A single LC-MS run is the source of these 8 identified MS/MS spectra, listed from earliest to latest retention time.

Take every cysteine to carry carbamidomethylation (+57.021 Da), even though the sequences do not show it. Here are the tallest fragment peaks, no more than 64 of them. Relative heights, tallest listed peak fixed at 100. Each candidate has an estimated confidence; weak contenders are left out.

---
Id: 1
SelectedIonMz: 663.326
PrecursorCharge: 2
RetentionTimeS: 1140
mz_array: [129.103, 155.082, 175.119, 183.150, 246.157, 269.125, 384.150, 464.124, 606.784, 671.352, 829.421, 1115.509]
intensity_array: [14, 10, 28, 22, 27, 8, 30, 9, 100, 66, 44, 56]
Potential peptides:
* LPGGGDSAPQAEAR: 0.90
Formula: C54H88N18O21; Taxon: Paracoccus denitrificans
Peak identities: y1 at 175.12; y2 at 246.16; y6 at 671.35; y8 at 829.42; y12 at 1115.51; y13^2 at 606.78; a2 at 183.15; int(PG) at 155.08; int(PGGG) at 269.13; int(PGGGD) at 384.15

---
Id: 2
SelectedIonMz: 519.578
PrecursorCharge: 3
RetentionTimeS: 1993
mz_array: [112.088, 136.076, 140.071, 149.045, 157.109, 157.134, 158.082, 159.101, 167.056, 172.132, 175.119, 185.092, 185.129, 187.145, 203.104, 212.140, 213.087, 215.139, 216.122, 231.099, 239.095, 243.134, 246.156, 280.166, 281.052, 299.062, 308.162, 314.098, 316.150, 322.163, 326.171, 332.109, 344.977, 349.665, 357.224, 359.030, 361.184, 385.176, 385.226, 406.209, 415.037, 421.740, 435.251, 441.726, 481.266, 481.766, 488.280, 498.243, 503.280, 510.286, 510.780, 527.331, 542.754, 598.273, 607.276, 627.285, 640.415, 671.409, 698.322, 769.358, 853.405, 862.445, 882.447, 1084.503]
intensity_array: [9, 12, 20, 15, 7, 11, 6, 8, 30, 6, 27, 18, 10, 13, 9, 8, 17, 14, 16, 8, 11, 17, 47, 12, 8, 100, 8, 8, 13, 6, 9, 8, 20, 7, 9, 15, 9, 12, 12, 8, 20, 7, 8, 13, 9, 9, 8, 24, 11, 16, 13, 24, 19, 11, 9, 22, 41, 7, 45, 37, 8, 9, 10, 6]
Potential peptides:
* ETLESDLAAEHDAR: 0.99
Formula: C63H101N19O27; Taxon: Paracoccus denitrificans
Peak identities: y1 at 175.12; y2 at 246.16; y3 at 361.18; y4 at 498.24; y5 at 627.29; y6 at 698.32; y6^2 at 349.67; y7 at 769.36; y8 at 882.45; y8^2 at 441.73; y10 at 1084.50; y10^2 at 542.75; y11^2 at 607.28; b2 at 231.10; y1-H2O at 157.11; y11-H2O^2 at 598.27; b2-H2O at 213.09; b3-H2O at 326.17; a2 at 203.10; int(ESD-H2O) at 314.10; int(SDL) at 316.15; int(ESD) at 332.11; Imm-R-NH3 at 112.09

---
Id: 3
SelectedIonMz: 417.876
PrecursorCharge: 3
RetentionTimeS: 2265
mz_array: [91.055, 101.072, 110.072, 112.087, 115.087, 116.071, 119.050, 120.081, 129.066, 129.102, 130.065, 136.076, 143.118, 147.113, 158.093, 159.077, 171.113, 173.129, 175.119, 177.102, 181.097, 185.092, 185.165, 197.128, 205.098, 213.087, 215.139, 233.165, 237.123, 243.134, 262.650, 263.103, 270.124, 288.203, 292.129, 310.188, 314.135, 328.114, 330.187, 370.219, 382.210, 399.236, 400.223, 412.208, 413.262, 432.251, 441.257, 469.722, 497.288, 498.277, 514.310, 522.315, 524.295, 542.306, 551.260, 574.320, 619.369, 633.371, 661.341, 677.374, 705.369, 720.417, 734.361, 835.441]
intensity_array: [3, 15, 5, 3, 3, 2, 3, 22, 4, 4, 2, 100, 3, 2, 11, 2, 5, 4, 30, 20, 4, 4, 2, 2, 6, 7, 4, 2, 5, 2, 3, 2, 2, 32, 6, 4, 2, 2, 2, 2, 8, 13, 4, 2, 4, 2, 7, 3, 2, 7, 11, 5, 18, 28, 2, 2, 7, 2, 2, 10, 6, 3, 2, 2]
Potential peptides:
* GFDPDTPPHLR: 0.99
Formula: C56H82N16O17; Taxon: Paracoccus denitrificans
Peak identities: y1 at 175.12; y2 at 288.20; y4 at 522.32; y5 at 619.37; y5^2 at 310.19; y6 at 720.42; y7 at 835.44; b2 at 205.10; y1-NH3 at 158.09; a2 at 177.10; a3 at 292.13; int(PDT) at 314.14; int(DPD) at 328.11; Imm-H at 110.07; Imm-R-NH3 at 112.09; Imm-F at 120.08

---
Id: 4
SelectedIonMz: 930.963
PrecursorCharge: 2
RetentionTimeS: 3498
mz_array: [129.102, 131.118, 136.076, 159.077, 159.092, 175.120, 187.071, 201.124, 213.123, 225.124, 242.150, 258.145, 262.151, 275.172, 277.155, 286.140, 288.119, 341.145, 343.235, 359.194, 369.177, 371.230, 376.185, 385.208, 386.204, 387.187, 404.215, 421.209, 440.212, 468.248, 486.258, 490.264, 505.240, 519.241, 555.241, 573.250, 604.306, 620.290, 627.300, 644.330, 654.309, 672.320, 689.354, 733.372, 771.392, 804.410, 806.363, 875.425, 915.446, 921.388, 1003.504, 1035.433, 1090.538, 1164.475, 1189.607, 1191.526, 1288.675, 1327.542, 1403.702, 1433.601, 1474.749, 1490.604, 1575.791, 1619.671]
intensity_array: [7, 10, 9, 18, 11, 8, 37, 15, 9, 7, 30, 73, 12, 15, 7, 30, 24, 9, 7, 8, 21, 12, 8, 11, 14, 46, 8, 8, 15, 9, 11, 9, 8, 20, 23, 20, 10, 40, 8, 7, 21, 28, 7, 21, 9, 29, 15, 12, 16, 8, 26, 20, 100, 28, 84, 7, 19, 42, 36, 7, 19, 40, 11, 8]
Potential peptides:
* GEVTADVVSAQALTDEQK: 0.99
Formula: C77H129N21O32; Taxon: Paracoccus denitrificans
Peak identities: y2 at 275.17; y3 at 404.22; y4 at 519.24; y5 at 620.29; y6 at 733.37; y7 at 804.41; y9 at 1003.50; y10 at 1090.54; y11 at 1189.61; y12 at 1288.68; y13 at 1403.70; y14 at 1474.75; y15 at 1575.79; b2 at 187.07; b3 at 286.14; b4 at 387.19; b6 at 573.25; b7 at 672.32; b8 at 771.39; y1-H2O at 129.10; y3-H2O at 386.20; y8-NH3 at 915.45; b4-H2O at 369.18; b5-H2O at 440.21; b6-H2O at 555.24; b7-H2O at 654.31; a2 at 159.08; a3 at 258.15; a4 at 359.19; a7 at 644.33; int(VT) at 201.12; int(TAD) at 288.12; int(ADVV) at 385.21
Probably mixed in: TGVIYYENDSDVNESR, 2+, precursor 930.92. Ions: y1 at 175.12; y2 at 262.15; b4 at 371.23; y4 at 505.24; y5 at 604.31; y7 at 806.36; y8 at 921.39; y9 at 1035.43; y10 at 1164.48; y11 at 1327.54; y12 at 1490.60

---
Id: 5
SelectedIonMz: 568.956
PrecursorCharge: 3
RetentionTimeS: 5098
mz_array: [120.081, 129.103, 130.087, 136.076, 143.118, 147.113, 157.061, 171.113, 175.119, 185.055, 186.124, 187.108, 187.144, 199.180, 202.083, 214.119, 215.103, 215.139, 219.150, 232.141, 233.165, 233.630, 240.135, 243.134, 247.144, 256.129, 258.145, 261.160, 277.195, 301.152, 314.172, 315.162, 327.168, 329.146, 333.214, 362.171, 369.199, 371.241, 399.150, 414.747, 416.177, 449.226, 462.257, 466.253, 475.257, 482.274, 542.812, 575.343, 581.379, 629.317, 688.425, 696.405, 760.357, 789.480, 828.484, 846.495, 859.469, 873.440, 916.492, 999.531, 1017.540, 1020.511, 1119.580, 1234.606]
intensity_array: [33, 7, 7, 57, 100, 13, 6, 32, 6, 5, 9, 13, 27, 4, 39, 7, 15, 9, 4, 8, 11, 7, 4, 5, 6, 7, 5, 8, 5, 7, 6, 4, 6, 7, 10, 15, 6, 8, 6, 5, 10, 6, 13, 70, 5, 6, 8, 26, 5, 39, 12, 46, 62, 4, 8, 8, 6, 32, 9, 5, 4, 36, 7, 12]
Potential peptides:
* GLSNVDVFIMYPHGR: 0.99
Formula: C77H117N21O21S; Taxon: Paracoccus denitrificans
Peak identities: y1 at 175.12; y2 at 232.14; y3 at 369.20; y4 at 466.25; y4^2 at 233.63; y5 at 629.32; y5^2 at 315.16; y6 at 760.36; y7 at 873.44; y8 at 1020.51; y9 at 1119.58; y10 at 1234.61; b2 at 171.11; b3 at 258.15; y4-NH3 at 449.23; b3-H2O at 240.14; a2 at 143.12; int(NV-CO) at 186.12; int(VD-CO) at 187.11; int(SN) at 202.08; int(NV) at 214.12; int(VD) at 215.10; int(VF-CO) at 219.15; int(FI-CO) at 233.17; int(VF) at 247.14; int(FI) at 261.16; int(SNV) at 301.15; int(VDV) at 314.17; int(NVD) at 329.15; int(DVF) at 362.17; int(SNVD) at 416.18; int(DVFI) at 475.26; Imm-F at 120.08; Imm-Y at 136.08
Probably mixed in: TLRPIDYGTLIESVK, 3+, precursor 568.99. Ions: y1 at 147.11; b2 at 215.14; y3 at 333.21; b3 at 371.24; y4 at 462.26; y5 at 575.34; b5 at 581.38; y6 at 688.43; b6 at 696.41; y8 at 846.50; b7 at 859.47; b8 at 916.49; b9 at 1017.54

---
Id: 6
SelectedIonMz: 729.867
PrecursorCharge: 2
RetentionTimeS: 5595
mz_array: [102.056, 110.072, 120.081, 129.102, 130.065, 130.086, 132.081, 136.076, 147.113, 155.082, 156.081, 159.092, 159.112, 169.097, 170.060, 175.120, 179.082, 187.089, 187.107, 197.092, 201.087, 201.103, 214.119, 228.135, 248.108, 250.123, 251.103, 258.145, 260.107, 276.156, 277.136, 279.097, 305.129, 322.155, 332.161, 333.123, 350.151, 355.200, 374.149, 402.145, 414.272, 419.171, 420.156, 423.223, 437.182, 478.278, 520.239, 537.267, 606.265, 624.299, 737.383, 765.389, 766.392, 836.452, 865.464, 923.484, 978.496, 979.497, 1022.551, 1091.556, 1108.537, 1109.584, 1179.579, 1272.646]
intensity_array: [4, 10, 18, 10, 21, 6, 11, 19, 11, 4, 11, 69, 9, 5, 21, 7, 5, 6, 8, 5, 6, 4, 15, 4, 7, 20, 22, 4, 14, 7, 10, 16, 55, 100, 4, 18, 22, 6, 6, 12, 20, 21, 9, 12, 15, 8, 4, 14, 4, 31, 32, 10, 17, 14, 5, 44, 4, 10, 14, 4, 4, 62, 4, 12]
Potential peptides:
* WYSVSVLSNFEK: 0.99
Formula: C69H99N15O20; Taxon: Paracoccus denitrificans
Peak identities: y1 at 147.11; y2 at 276.16; y3 at 423.22; y4 at 537.27; y5 at 624.30; y6 at 737.38; y7 at 836.45; y8 at 923.48; y9 at 1022.55; y10 at 1109.58; y11 at 1272.65; b2 at 350.15; b3 at 437.18; y1-H2O at 129.10; y1-NH3 at 130.09; y2-H2O at 258.15; y4-NH3 at 520.24; b3-H2O at 419.17; a2 at 322.16; int(SV-CO) at 159.11; int(SV-H2O) at 169.10; int(SV) at 187.11; int(YS) at 251.10; Imm-E at 102.06; Imm-F at 120.08; Imm-Y at 136.08; Imm-W at 159.09

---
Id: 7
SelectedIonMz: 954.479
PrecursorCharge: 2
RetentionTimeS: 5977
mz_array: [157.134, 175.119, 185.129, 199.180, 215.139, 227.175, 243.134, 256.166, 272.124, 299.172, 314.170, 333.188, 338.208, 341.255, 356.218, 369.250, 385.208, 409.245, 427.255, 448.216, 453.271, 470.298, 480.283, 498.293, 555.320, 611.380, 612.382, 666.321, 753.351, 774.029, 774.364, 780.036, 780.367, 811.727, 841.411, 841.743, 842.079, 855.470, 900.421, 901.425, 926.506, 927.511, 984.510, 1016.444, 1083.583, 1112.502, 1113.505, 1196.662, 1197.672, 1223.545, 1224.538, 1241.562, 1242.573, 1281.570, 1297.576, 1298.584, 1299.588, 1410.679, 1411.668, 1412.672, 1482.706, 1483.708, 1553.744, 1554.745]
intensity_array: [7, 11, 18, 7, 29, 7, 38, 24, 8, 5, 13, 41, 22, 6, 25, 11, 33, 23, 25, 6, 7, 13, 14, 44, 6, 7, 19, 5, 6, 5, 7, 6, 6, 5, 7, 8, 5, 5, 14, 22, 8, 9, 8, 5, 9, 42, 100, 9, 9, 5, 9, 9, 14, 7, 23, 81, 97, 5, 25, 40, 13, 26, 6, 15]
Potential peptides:
* EILAAIGQPDFSAFDTGR: 0.99
Formula: C85H130N22O28; Taxon: Paracoccus denitrificans
Peak identities: y1 at 175.12; y3 at 333.19; y4 at 448.22; y6 at 666.32; y7 at 753.35; y8 at 900.42; y10 at 1112.50; y12 at 1297.58; b2 at 243.13; b3 at 356.22; b4 at 427.26; b5 at 498.29; b6 at 611.38; y11-NH3 at 1223.55; b3-H2O at 338.21; b4-H2O at 409.25; b5-H2O at 480.28; a2 at 215.14; a5 at 470.30; int(LAA) at 256.17; int(IGQ) at 299.17; int(ILAA) at 369.25

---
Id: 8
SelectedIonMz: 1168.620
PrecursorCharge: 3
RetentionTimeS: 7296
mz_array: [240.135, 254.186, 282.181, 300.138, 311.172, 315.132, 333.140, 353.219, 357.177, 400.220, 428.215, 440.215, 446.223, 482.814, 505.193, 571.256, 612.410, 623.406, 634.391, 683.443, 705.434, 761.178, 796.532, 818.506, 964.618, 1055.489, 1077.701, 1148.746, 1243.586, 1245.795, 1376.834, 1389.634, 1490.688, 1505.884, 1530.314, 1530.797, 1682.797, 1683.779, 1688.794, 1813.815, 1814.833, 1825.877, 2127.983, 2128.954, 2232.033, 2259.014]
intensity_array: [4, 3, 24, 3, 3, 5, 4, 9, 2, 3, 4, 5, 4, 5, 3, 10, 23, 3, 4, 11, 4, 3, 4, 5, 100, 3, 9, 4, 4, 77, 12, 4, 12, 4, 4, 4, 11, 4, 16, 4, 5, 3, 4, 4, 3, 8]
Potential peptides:
* LSSSAPEYDRPWTPTPAAAEMPALPAIAPIAALK: 0.90
Formula: C160H251N39O47S; Taxon: Paracoccus denitrificans
Peak identities: y6 at 612.41; y7 at 683.44; y8 at 796.53; y10 at 964.62; y10^2 at 482.81; y11 at 1077.70; y12 at 1148.75; y13 at 1245.80; y13^2 at 623.41; y14 at 1376.83; y15 at 1505.88; b5 at 446.22; b12 at 1389.63; b13 at 1490.69; b15 at 1688.79; b20 at 2127.98; b21 at 2259.01; b4-H2O at 357.18; b5-H2O at 428.22; b20-H2O^2 at 1055.49; int(PAA) at 240.14; int(PAL) at 282.18; int(MPA) at 300.14; int(PAAA) at 311.17; int(SSSA) at 333.14; int(ALPA) at 353.22; int(PAAAE) at 440.22; int(PEYD) at 505.19; int(PAAAEM) at 571.26

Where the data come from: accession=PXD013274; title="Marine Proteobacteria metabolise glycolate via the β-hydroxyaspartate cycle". The sample analysed here came from Paracoccus denitrificans PD1222. Recorded for this sample: strain: PD1222; material: cells; time: mid-exponential phase; extract: SDS lysate, tryptic peptides (SP3). The protease here was trypsin. Spectra from Q Exactive.